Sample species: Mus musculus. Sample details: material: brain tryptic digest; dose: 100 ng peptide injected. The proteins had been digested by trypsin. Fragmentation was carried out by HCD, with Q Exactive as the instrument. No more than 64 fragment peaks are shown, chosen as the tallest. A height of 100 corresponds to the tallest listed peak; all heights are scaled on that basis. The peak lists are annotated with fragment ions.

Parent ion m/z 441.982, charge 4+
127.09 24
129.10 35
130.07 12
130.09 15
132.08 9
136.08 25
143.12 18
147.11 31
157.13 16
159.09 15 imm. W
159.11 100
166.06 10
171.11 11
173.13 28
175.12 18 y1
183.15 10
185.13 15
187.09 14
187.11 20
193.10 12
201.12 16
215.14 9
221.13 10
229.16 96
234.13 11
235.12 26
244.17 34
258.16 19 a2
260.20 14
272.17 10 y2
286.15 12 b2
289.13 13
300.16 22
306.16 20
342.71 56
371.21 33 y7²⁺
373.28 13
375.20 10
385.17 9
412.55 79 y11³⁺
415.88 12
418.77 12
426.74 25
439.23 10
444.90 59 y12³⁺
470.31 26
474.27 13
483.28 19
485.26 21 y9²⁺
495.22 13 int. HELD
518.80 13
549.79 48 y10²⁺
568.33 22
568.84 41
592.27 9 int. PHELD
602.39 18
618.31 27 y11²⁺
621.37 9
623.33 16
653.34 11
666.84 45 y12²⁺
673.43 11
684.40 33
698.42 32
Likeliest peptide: VWFPHELDGQGARPR
Assignment confidence: almost certain
Share of listed intensity explained: 27% | Backbone bonds with an ion: 8 of 14